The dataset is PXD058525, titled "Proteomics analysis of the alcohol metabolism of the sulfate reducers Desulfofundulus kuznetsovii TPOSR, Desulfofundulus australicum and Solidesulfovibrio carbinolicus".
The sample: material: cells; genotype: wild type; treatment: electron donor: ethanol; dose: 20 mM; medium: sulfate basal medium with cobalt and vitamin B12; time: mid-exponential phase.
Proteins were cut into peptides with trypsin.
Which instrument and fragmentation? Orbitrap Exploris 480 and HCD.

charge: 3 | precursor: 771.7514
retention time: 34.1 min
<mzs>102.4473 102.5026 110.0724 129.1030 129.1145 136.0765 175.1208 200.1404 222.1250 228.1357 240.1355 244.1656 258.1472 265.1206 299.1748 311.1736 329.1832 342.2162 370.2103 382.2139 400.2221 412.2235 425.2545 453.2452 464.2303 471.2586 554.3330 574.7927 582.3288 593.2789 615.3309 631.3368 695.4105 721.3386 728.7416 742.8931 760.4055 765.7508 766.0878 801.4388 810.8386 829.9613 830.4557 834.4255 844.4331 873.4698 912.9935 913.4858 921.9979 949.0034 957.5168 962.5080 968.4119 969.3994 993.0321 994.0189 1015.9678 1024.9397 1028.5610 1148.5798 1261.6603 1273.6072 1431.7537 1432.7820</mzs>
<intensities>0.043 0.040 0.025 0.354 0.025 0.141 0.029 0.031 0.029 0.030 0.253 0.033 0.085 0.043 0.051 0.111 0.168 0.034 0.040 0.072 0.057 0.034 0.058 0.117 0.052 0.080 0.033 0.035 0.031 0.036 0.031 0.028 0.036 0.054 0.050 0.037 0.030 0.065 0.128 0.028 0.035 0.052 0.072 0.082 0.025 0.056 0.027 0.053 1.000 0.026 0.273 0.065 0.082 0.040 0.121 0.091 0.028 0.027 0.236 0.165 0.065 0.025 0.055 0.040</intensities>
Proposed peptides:
1. EKAAAPSGGLGLLGEKLQEAMSR, 99%
Modified residues: none; Elemental formula: C98H169N29O33S; Calculated monoisotopic mass: 2312.2158 Da; Share of listed intensity explained: 73%; Bond coverage: 17 of 22; Protein match: 30S ribosomal protein S1 (C3Y92_12240, A0A4P6HRL5); Order not shown by the fragments: G9-L10, G11-L12, G14-E15, A20-S22
Fragment matches: 129.1145 [imm(R)]; 175.1208 [y1]; 200.1404 [int(KA)]; 228.1357 [int(GGL)]; 240.1355 [b2-H2O]; 258.1472 [b2]; 311.1736 [b3-H2O]; 329.1832 [b3]; 342.2162 [int(KAAA)]; 382.2139 [b4-H2O]; 400.2221 [b4]; 412.2235 [int(PSGGL)]; 453.2452 [b5-H2O]; 464.2303 [y4]; 471.2586 [b5]; 574.7927 [y10^2]; 593.2789 [y5]; 631.3368 [y11^2]; 721.3386 [y6]; 728.7416 [y22^3]; 765.7508 [precursor-H2O^3]; 766.0878 [precursor-NH3^3]; 801.4388 [y15^2]; 829.9613 [y16^2]; 830.4557 [y16^2 iso1]; 834.4255 [y7]; 873.4698 [y17^2]; 912.9935 [y18-H2O^2]; 913.4858 [y18-NH3^2]; 921.9979 [y18^2]; 949.0034 [y19-NH3^2]; 957.5168 [y19^2]; 962.5080 [y8]; 993.0321 [y20^2]; 1028.5610 [y21^2]; 1148.5798 [y10]; 1261.6603 [y11]; 1431.7537 [y13]